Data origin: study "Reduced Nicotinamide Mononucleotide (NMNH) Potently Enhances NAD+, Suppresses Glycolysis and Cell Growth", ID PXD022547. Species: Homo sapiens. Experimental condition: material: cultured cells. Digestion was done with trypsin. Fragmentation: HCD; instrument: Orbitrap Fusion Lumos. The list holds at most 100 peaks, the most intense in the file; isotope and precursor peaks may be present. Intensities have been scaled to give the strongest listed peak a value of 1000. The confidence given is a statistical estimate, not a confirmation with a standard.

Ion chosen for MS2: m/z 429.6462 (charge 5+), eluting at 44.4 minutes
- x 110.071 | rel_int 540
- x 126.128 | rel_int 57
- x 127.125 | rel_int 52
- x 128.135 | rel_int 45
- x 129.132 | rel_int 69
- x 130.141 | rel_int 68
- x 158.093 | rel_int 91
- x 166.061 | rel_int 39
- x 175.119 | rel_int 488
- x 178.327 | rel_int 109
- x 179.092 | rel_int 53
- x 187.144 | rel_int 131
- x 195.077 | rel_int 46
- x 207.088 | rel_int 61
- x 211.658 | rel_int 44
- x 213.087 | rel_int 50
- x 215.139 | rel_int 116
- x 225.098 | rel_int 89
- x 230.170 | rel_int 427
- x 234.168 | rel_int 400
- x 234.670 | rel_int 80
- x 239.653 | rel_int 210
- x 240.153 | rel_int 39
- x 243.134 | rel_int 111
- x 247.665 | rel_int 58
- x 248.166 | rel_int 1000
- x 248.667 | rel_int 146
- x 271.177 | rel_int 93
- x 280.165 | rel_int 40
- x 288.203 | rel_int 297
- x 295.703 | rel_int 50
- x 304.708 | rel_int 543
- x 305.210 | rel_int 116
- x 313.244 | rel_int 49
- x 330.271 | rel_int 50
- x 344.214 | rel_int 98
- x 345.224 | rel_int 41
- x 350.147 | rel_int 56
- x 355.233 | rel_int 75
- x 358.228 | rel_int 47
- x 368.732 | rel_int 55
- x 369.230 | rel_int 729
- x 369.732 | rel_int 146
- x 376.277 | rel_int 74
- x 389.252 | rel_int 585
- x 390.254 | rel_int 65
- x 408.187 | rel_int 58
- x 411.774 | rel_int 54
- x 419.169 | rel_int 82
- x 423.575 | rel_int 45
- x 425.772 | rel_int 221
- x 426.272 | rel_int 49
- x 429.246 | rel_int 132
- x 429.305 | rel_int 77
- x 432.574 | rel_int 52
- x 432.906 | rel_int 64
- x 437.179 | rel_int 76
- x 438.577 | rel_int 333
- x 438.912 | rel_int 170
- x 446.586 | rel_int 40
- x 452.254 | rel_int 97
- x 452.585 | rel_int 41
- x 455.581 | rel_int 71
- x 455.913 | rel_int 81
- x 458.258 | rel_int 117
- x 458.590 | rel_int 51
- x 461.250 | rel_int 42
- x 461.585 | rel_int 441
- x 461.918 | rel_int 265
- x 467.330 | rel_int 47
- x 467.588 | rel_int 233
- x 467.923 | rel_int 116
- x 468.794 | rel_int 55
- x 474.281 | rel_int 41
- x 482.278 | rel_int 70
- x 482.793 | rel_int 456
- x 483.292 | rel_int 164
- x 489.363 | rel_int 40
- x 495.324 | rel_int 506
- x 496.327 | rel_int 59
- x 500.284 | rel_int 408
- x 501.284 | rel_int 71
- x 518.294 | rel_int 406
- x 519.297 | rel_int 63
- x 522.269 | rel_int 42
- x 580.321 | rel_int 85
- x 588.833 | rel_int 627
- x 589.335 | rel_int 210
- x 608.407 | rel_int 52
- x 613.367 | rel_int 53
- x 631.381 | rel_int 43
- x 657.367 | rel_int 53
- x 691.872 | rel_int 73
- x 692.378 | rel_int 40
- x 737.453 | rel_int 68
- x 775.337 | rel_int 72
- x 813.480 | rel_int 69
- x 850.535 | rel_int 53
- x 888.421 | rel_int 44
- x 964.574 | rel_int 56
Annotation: imm H = 110.071; reporter ion = 126.128; reporter ion = 127.125; reporter ion = 128.135; reporter ion = 129.132; reporter ion = 130.141; y(1)-NH3 = 158.093; y(1) = 175.119; int(TL-CO) = 187.144; int(HS-H2O) = 207.088; int(PD) = 213.087; int(TL) = 215.139; int(HS) = 225.098; whole tag = 230.170; b(2)-NH3++ = 239.653; b(2)-NH3++ isotope = 240.153; int(LE) = 243.134; b(2)++ = 248.166; b(2)++ isotope = 248.667; y(2)-NH3 = 271.177; y(2) = 288.203; b(3)-H2O++ = 295.703; b(3)++ = 304.708; b(3)++ isotope = 305.210; a(1) = 330.271; int(PDH) = 350.147; b(4)++ = 369.230; b(4)++ isotope = 369.732; y(3) = 389.252; y(3) isotope = 390.254; b(5)++ = 425.772; b(5)++ isotope = 426.272; int(PDHS) = 437.179; b(9)+++ = 438.577; b(9)+++ isotope = 438.912; a(2) = 467.330; b(10)+++ = 467.588; b(10)+++ isotope = 467.923; b(6)-NH3++ = 474.281; b(6)++ = 482.793; b(6)++ isotope = 483.292; b(2) = 495.324; b(2) isotope = 496.327; y(4)-H2O = 500.284; y(4)-H2O isotope = 501.284; y(4) = 518.294; y(4) isotope = 519.297; b(8)-NH3++ = 580.321; b(8)++ = 588.833; b(8)++ isotope = 589.335; b(3) = 608.407; y(5)-H2O = 613.367; y(5) = 631.381; b(9)++ = 657.367; b(10)-H2O++ = 691.872; b(10)-H2O++ isotope = 692.378; b(4) = 737.453; y(7)-H2O = 813.480; b(5) = 850.535; b(6) = 964.574
Interpretation: (+229.16)-KHLEINPDHSIIETLR
Est. probability: 0.55
Next best: K(+229.16)HLEINPDHSIIETLR (confidence 0.40)
The doubt is over which residue is modified.
Measured neutral mass: 2143.195 Da